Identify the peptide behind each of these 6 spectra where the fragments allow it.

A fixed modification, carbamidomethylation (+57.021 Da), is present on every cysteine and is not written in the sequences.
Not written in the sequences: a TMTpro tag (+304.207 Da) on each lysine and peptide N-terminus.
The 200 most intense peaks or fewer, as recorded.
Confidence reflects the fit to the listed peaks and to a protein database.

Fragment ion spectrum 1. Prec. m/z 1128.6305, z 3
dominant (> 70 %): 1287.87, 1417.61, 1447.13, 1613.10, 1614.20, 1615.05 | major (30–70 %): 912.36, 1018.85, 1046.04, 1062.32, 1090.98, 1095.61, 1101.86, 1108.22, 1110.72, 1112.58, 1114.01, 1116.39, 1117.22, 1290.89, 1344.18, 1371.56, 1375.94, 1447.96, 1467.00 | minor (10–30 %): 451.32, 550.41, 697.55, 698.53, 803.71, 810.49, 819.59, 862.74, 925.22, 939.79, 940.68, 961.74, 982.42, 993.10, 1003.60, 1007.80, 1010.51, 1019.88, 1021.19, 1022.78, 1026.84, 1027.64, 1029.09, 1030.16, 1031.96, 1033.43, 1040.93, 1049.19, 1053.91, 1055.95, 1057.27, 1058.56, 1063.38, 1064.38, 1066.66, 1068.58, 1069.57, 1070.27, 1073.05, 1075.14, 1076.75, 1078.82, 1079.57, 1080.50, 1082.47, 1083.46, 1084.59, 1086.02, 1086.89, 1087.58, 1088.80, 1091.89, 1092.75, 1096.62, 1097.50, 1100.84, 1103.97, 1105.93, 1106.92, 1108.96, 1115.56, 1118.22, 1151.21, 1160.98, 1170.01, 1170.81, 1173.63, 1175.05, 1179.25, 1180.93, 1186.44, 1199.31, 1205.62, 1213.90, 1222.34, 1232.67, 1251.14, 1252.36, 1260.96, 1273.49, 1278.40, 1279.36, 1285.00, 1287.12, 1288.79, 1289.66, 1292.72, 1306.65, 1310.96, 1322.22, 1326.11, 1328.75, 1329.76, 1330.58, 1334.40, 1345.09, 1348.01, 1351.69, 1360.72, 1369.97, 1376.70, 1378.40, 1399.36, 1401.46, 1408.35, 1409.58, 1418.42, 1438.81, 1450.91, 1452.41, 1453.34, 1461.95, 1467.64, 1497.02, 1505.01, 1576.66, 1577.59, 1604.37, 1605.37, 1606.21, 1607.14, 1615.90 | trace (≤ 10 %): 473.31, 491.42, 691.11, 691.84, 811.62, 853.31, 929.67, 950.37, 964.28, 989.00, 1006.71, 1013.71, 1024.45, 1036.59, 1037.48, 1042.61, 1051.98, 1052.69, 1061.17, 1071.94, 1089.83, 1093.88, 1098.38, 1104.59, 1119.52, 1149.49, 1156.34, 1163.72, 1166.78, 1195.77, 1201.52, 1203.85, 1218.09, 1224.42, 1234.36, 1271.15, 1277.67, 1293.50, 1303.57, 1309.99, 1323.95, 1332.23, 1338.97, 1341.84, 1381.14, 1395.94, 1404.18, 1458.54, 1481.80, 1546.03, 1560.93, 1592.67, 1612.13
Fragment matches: y(1) +K = 451.32, y(2) +V = 550.41, y(3) +F = 697.55, y(4) +L = 810.49, y(7) +FSE = 1173.63, y(11) = 1560.93, y(17)^2+ = 1108.22, y(21)^2+ = 1341.84, y(23)^2+ +PN = 1447.13, y(24)^2+ +V = 1497.02, b(2) +SV = 491.42, b(7) = 1013.71, b(12)^2+ = 819.59, b(14)^2+ +SV = 912.36, b(16)^2+ +VN = 1018.85, b(17)^2+ +S = 1062.32, b(21)^2+ = 1287.87, b(22)^2+ +L = 1344.18, b(23)^2+ +F = 1417.61, y(3) 13C = 698.53
Proposed peptides:
- SVPNTPLRPN[Deamidated]QQSVVNSSFSELFVK (45%)
- SVPNTPLRPNQQ[Deamidated]SVVNSSFSELFVK (20%)
- SVPNTPLRPNQ[Deamidated]QSVVNSSFSELFVK (15%)
- SVPN[Deamidated]TPLRPNQQSVVNSSFSELFVK (10%)
The site of the modification is ambiguous.

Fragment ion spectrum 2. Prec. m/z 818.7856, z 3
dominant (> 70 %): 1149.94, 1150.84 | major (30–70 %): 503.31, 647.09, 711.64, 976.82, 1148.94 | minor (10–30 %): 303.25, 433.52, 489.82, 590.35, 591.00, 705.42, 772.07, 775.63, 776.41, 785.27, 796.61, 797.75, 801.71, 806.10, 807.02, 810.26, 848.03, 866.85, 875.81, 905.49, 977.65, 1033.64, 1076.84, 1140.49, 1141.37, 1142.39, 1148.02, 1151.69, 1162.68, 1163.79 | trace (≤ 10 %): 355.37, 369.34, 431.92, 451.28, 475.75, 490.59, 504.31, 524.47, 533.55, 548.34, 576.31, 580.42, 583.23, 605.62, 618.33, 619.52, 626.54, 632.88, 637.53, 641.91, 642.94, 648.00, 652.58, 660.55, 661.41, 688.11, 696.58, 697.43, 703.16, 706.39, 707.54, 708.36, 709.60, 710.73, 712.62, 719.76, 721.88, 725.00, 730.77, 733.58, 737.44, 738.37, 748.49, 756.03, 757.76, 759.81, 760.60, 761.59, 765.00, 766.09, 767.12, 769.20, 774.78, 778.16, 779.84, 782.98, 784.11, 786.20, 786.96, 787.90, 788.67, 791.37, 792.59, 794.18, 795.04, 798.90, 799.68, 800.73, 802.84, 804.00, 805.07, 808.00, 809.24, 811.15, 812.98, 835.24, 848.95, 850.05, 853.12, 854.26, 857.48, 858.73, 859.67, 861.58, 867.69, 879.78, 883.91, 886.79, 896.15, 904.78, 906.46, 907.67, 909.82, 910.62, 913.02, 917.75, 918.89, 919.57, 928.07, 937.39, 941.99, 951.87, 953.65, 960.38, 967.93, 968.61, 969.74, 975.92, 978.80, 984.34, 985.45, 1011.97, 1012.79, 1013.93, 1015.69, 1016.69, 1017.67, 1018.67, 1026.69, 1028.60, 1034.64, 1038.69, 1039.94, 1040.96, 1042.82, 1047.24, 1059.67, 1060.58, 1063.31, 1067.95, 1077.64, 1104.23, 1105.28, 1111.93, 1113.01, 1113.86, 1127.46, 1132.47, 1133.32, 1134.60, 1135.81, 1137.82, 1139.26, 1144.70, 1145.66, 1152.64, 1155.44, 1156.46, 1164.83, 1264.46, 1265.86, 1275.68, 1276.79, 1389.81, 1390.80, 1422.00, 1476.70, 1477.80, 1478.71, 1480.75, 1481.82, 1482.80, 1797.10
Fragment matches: y(2) +QR = 303.25, y(4) +AE = 503.31, y(5) +D = 618.33, y(6) +S = 705.42, y(8) +SI = 905.49, y(9) +Q = 1033.64, y(10) +Q[Deamidated] = 1162.68, y(11) +L = 1275.68, y(12) +N = 1389.81, y(13) +S = 1476.70, b(2)^2+ +KQ = 433.52, b(3)^2+ +I = 489.82, b(4)^2+ +S = 533.55, b(5)^2+ +N = 590.35, b(6)^2+ +L = 647.09, b(7) +Q[Deamidated] = 1422.00, b(7)^2+ = 711.64, b(8)^2+ +Q = 775.63, b(10)^2+ +SI = 875.81, b(12)^2+ +SD = 976.82, b(14)^2+ +AE = 1076.84, b(9)-18^2+ = 810.26, a(1) = 709.60, y(4) 13C = 504.31, y(5) 13C = 619.52, y(6) 13C = 706.39, y(8) 13C = 906.46, y(9) 13C = 1034.64, y(10) 13C = 1163.79, y(11) 13C = 1276.79, y(12) 13C = 1390.80, y(13) 13C = 1477.80
Proposed peptides:
- KQISNLQ[Deamidated]QSISDAEQR (75%)
- KQISNLQQ[Deamidated]SISDAEQR (10%)
- KQISN[Deamidated]LQQSISDAEQR (10%)
The site of the modification is ambiguous.

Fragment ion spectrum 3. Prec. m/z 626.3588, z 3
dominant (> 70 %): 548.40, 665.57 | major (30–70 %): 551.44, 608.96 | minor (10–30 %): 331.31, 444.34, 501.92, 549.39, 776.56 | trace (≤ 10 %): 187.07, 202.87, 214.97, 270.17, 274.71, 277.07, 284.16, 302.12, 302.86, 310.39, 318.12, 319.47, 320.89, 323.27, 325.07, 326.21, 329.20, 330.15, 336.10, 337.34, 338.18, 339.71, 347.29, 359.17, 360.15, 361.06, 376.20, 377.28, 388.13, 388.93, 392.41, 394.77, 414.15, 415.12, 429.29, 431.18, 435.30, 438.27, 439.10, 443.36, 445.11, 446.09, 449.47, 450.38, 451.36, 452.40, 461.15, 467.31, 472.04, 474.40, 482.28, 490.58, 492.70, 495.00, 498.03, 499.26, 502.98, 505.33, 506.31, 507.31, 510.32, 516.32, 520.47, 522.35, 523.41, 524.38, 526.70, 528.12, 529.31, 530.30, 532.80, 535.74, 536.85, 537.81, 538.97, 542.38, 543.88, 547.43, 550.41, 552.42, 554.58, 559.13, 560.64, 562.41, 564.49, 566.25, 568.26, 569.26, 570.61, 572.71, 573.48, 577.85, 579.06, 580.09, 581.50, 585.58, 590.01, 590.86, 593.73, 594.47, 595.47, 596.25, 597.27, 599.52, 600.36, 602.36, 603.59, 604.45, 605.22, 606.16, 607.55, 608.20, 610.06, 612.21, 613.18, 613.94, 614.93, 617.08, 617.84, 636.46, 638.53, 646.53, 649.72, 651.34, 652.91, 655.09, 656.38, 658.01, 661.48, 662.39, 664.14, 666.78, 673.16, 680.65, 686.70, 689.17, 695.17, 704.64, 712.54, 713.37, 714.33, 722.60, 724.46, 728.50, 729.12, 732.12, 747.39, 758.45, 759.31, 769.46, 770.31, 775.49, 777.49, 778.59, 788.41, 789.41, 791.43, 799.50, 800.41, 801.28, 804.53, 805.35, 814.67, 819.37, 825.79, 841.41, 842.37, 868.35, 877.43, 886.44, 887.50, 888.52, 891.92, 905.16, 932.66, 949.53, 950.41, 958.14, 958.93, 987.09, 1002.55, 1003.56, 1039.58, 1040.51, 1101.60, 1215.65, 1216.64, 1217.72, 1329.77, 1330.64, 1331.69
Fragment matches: y(1) +K = 451.36, y(2) +P = 548.40, y(2)^2+ = 274.71, y(3) +L = 661.48, y(3)^2+ = 331.31, y(4) +N[Deamidated] = 776.56, y(5)^2+ +V = 438.27, b(1) +A = 376.20, b(2) +E = 505.33, b(5) +GPE = 788.41, b(6) +V = 887.50, b(6)^2+ = 444.34, b(7) +D = 1002.55, b(7)^2+ = 501.92, b(8)^2+ +V = 551.44, b(9) +N[Deamidated] = 1216.64, b(9)^2+ = 608.96, b(10)^2+ +L = 665.57, b(6)-18^2+ = 435.30, b(10)-18^2+ = 656.38, b(1) 13C = 377.28, y(1) 13C = 452.40, b(2) 13C = 506.31, y(2) 13C = 549.39, y(3) 13C = 662.39, y(4) 13C = 777.49, b(5) 13C = 789.41, b(6) 13C = 888.52, b(7) 13C = 1003.56, b(9) 13C = 1217.72
Proposed peptides:
- AEGPEVDVN[Deamidated]LPK (99%)

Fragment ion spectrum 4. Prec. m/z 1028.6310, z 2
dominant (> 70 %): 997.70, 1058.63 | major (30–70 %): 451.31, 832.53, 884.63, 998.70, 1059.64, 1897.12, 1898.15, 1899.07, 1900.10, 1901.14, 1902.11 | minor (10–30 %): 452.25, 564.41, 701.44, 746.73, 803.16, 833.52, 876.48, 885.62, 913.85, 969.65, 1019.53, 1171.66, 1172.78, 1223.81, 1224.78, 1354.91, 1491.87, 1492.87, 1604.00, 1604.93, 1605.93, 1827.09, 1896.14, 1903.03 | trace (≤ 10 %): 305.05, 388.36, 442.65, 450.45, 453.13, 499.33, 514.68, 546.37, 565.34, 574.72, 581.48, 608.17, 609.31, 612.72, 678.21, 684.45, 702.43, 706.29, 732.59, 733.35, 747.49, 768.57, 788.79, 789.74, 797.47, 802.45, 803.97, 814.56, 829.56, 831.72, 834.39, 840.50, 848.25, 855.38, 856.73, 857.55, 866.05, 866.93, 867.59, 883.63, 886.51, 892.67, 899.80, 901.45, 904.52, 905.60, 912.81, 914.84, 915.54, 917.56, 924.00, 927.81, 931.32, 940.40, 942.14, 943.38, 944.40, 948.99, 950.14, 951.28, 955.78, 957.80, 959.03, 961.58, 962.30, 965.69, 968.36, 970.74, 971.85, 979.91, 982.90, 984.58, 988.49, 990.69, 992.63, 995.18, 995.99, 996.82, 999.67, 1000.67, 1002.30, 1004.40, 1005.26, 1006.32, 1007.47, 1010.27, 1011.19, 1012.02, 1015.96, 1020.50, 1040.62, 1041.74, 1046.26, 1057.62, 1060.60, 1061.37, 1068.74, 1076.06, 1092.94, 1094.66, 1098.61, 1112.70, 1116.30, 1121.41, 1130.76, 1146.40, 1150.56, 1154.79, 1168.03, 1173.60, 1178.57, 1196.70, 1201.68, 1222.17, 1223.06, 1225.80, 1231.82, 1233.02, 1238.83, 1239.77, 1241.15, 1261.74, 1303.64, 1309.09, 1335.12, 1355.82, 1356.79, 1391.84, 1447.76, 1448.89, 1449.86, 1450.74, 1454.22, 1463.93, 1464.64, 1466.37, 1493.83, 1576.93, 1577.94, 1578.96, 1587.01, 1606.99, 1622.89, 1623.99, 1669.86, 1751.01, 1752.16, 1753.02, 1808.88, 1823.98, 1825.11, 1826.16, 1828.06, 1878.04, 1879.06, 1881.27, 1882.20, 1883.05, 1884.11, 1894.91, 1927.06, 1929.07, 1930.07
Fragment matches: y(1) +K = 451.31, y(2) +L = 564.41, y(3) +H = 701.44, y(4) +M = 832.53, y(5) +E = 961.58, y(6) +P = 1058.63, y(7) +I = 1171.66, y(8) +K = 1604.00, b(1) +F = 452.25, b(2) +K = 884.63, b(3) +I = 997.70, b(5) +PE = 1223.81, b(6) +M = 1354.91, b(7) +H = 1491.87, b(7)^2+ = 746.73, b(8) +L = 1604.93, y(6)-18 = 1040.62, b(2)-17 = 867.59, a(2) = 856.73, a(3) = 969.65, a(7) = 1463.93, a(8) = 1576.93, b(1) 13C = 453.13, y(2) 13C = 565.34, y(3) 13C = 702.43, y(4) 13C = 833.52, b(2) 13C = 885.62, b(3) 13C = 998.70, y(6)-18 13C = 1041.74, y(6) 13C = 1059.64, y(7) 13C = 1172.78, b(5) 13C = 1224.78, b(6) 13C = 1355.82, b(8) 13C = 1605.93
Proposed peptides:
- FKIPEMHLK picked at isotope +1 (99%)

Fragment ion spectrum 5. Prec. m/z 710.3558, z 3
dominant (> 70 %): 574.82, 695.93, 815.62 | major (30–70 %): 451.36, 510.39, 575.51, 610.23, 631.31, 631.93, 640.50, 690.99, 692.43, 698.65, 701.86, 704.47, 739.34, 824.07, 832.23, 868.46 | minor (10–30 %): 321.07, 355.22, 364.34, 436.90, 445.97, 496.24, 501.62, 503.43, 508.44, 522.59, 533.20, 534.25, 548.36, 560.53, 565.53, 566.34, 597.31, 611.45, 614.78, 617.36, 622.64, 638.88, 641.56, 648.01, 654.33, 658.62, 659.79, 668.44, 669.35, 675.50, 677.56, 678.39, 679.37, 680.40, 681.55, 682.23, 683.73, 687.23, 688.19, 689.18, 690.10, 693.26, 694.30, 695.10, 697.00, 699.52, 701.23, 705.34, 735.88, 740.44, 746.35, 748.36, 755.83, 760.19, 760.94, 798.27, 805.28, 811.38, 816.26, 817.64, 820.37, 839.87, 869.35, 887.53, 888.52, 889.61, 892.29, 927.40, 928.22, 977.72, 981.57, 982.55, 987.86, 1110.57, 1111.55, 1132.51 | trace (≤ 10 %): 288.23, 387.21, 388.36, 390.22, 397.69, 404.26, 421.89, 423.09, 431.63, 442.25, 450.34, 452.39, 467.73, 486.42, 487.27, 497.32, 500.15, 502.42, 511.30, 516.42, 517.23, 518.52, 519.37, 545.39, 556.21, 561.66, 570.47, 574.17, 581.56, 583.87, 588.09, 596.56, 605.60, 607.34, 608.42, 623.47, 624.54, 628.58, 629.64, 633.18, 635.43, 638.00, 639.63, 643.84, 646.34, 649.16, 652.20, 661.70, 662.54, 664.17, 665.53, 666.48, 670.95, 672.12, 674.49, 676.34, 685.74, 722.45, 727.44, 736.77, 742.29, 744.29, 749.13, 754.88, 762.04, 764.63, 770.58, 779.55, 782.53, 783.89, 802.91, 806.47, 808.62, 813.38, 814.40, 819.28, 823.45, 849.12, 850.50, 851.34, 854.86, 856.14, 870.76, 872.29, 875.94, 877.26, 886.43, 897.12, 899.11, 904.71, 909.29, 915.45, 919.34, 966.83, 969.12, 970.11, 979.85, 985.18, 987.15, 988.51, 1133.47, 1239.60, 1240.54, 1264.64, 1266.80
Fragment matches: none made
Proposed peptides: no confident match

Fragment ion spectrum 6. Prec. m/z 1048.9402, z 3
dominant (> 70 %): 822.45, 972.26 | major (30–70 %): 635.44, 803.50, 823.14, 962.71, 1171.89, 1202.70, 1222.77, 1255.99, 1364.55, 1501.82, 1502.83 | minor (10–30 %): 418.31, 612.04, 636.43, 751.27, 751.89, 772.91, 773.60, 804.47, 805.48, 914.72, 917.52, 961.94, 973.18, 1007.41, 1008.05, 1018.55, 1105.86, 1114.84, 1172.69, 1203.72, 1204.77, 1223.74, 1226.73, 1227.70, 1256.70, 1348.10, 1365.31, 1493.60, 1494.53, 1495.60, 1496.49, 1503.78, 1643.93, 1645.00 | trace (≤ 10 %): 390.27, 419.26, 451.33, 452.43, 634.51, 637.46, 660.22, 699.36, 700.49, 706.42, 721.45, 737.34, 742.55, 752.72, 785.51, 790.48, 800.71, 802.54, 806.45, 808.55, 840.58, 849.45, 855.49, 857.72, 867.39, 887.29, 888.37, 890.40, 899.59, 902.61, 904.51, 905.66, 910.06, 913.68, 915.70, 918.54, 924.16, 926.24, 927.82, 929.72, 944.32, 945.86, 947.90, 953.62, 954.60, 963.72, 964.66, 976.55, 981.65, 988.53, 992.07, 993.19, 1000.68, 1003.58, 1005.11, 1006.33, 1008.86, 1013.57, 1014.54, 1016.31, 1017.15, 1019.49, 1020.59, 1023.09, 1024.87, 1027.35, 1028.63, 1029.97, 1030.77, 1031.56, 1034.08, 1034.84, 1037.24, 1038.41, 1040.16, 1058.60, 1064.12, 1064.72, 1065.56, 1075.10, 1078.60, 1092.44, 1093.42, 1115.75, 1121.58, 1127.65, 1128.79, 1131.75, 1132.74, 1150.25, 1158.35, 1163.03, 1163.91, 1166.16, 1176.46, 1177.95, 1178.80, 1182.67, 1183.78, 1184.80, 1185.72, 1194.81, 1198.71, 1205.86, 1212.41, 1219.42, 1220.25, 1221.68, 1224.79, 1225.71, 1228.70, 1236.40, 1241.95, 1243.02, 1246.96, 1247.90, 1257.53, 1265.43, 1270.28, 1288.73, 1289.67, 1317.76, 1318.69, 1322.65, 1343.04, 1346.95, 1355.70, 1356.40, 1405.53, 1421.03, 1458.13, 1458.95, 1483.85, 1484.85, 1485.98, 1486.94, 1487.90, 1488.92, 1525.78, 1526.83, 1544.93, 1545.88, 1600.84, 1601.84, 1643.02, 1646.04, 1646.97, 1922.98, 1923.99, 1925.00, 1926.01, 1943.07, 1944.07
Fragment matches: y(1) +K = 451.33, y(3) +PS = 635.44, y(4) +A = 706.42, y(5) +P = 803.50, y(6) +N = 917.52, y(7) +T = 1018.55, y(8) +L = 1131.75, y(9) +A = 1202.70, y(10) +N[Deamidated] = 1317.76, y(12) +PS = 1501.82, y(12)^2+ = 751.89, y(13) +V = 1600.84, y(17) = 1922.98, y(17)^2+ = 961.94, y(22)^2+ = 1364.55, b(1) +L = 418.31, b(5) = 790.48, b(6) +K = 1222.77, b(6)^2+ = 612.04, b(10) = 1544.93, b(10)^2+ = 772.91, b(11) +V = 1643.93, b(11)^2+ = 822.45, b(13)^2+ +PS = 914.72, b(14) +N[Deamidated] = 1943.07, b(14)^2+ = 972.26, b(15)^2+ +A = 1007.41, b(17)^2+ +LT = 1114.84, b(18)^2+ +N = 1171.89, b(20)^2+ +PA = 1255.99, b(22)^2+ +PS = 1348.10, y(5)-18 = 785.51, b(17)-18^2+ = 1105.86, a(1) = 390.27, y(20)-17^2+ or y(20)-18^2+ = 1256.70, b(1) 13C = 419.26, y(1) 13C = 452.43, y(3) 13C = 636.43, y(5) 13C = 804.47, y(6) 13C = 918.54, y(7) 13C = 1019.49, y(8) 13C = 1132.74, y(9) 13C = 1203.72, b(6) 13C = 1223.74, y(10) 13C = 1318.69, y(12) 13C = 1502.83, b(10) 13C = 1545.88, y(13) 13C = 1601.84, b(11) 13C = 1645.00, y(17) 13C = 1923.99, b(14) 13C = 1944.07
Proposed peptides:
- LPTSSKPPGAVPSN[Deamidated]ALTNPAPSK (98%)

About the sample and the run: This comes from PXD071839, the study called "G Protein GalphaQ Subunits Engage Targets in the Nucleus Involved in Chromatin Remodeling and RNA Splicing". The sample material stems from Homo sapiens. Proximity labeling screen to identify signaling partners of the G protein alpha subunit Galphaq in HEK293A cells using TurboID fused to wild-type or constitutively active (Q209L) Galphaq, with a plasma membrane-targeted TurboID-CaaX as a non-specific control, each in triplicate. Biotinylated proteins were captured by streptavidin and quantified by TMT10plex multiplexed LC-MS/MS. Experimental condition: strain: HEK293A; material: cells; extract: streptavidin pulldown of biotinylated proteins; multiplexed conditions: Galphaq(Q209L)-TurboID, Galphaq(wild type)-TurboID, TurboID-CaaX control. Digestion enzyme: trypsin. The mass spectrometer used was Orbitrap Fusion, with CID as the fragmentation method. The fragment scans are low resolution (about ±0.5 m/z).